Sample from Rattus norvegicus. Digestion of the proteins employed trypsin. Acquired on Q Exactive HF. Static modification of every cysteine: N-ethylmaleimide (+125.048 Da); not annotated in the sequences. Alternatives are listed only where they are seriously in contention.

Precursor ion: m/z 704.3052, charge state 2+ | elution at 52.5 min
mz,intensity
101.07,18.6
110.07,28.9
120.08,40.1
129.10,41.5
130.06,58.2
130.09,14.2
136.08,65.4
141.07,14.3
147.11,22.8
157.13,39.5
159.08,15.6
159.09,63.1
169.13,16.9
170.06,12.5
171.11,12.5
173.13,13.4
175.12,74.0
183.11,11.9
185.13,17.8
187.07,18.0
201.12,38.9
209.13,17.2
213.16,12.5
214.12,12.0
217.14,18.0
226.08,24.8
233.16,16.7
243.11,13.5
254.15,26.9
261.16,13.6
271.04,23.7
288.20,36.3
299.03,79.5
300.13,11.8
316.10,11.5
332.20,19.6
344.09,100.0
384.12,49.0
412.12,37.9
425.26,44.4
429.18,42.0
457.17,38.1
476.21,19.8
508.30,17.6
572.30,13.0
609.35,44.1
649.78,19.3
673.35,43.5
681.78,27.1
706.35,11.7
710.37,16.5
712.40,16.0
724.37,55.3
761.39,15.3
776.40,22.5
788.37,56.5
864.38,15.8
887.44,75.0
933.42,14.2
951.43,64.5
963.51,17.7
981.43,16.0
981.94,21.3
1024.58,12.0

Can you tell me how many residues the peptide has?
10 residues.

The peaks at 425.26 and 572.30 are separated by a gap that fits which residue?
The separation is 147.04, consistent with methionine (M) with oxidation at residue mass 147.04.

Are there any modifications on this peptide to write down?
Yes, it carries oxidation on M7.

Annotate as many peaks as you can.
175.12 → y1 +R
288.20 → y2 +L
425.26 → y3 +H
572.30 → y4 +M[+15.9949]
673.35 → y5 +T
788.37 → y6 +D
951.43 → y7 +Y
344.09 → b2 +CD
457.17 → b3 +I
508.30 → y4-CH4SO
609.35 → y5-CH4SO
724.37 → y6-CH4SO
887.44 → y7-CH4SO
933.42 → y7-H2O
316.10 → a2
429.18 → a3
110.07 → Imm-H
136.08 → Imm-Y

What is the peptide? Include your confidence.
CDIYDTM[+15.9949]HLR, 0.99

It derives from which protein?
NADH dehydrogenase [ubiquinone] 1 alpha subcomplex subunit 9, mitochondrial (Ndufa9, Q5BK63), residues 86 to 95.

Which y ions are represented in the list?
y1, y2, y3, y4, y5, y6 and y7.

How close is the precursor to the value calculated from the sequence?
Error in ppm: 0.0 (calculated m/z 704.3052).

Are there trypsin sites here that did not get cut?
No.